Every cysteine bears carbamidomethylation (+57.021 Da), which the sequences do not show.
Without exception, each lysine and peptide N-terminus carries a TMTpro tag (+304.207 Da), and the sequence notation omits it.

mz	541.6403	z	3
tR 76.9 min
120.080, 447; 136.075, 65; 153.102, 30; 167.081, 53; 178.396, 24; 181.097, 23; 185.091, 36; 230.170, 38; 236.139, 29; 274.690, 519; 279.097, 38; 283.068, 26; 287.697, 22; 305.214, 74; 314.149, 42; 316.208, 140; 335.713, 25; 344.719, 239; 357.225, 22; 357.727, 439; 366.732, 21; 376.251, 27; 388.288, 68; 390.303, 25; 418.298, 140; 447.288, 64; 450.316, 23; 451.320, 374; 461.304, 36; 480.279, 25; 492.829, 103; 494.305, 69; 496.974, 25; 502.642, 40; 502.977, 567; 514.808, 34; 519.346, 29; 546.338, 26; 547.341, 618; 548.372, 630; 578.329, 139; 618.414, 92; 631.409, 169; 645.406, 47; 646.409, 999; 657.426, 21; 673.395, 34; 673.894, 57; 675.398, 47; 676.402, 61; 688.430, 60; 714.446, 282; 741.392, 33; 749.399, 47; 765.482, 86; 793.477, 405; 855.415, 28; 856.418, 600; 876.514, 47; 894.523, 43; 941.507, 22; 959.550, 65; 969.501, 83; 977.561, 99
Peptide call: LEVFTT(+79.97)PK
Probability: 0.99
Competing matches: nothing close
Modifications: phosphorylation on T6
Molecular formula: C60[13C]14H122N11[15N]4O22P
Mass error: +0.8 ppm
Matched intensity: 56%
Bonds covered: 7 of 7
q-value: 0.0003
Protein match: Protein ELYS (AHCTF1, Q8WYP5)
Protein positions: 1252-1259
Taxon: Homo sapiens
Observed mass: 1621.899 Da
Order not shown by the fragments: none
Fragment annotation:
imm F	120.080
y2²⁺	274.690
int TT(+79.97)	283.068
whole tag	305.214
y3-H3PO4²⁺	316.208
y4-H3PO4²⁺	366.732
a1	390.303
b1	418.298
y1	451.320
a2	519.346
b2	547.341
y2	548.372
a3	618.414
y3-H3PO4	631.409
b3	646.409
a4	765.482
b4	793.477
b5-H2O	876.514
b5	894.523
b6-H3PO4	977.561

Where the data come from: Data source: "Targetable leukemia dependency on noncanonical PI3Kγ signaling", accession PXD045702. Sampled organism(s): Homo sapiens. Recorded for this sample: extract: phosphopeptide enrichment (Fe-NTA). The digest was prepared with trypsin. Spectra from Orbitrap Fusion Lumos, fragmentation method HCD.